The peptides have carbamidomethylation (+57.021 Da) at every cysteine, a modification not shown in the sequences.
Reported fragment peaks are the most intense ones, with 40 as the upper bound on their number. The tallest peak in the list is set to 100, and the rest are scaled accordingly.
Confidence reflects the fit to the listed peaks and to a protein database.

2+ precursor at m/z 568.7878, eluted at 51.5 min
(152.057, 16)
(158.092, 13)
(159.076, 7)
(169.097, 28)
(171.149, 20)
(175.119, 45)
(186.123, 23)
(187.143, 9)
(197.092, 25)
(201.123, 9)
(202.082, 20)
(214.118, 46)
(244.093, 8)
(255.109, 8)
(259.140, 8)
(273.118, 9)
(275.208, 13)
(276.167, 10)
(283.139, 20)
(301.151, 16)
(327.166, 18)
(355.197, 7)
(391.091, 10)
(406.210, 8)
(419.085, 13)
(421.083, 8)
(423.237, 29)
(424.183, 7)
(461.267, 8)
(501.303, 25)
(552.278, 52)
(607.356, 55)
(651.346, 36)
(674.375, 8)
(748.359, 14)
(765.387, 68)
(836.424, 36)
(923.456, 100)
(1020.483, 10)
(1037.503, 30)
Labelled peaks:
y1 +R	175.119
y2 +T	276.167
y3 +F	423.237
y4 +E	552.278
y5 +V	651.346
y6 +N	765.387
y7 +A	836.424
y8 +S	923.456
y9 +N	1037.503
b2 +VN	214.118
b3 +S	301.151
y1-17	158.092
y2-17	259.140
y3-17	406.210
y6-17	748.359
y9-17	1020.483
b2-17	197.092
b3-18	283.139
a2	186.123
SA internal	159.076
NS internal	202.082
NSA-18 internal	255.109
NSA internal	273.118
Leading candidate: VNSANVEFTR
Est. probability: 99%
Modified residues: none; Molecular formula: C48H77N15O17; Calculated mass: 1135.5622 Da; Matched intensity: 71%; Backbone bonds with an ion: 9 of 9; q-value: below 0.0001; Protein match: Outer membrane protein assembly factor BamA (bamA, Q5LSU6); Protein positions: 261-270

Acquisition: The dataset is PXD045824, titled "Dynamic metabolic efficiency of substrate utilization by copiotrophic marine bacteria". Species listed for the study: Alteromonas macleodii and Ruegeria pomeroyi DSS-3. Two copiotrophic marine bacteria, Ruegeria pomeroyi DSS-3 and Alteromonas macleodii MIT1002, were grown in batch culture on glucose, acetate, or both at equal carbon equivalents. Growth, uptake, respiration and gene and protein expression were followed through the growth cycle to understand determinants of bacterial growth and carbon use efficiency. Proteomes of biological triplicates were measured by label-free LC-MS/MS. Recorded for this sample: strain: DSS-3; material: cells; medium: glucose + acetate. Proteins were proteolysed with trypsin. Instrument | Orbitrap Fusion.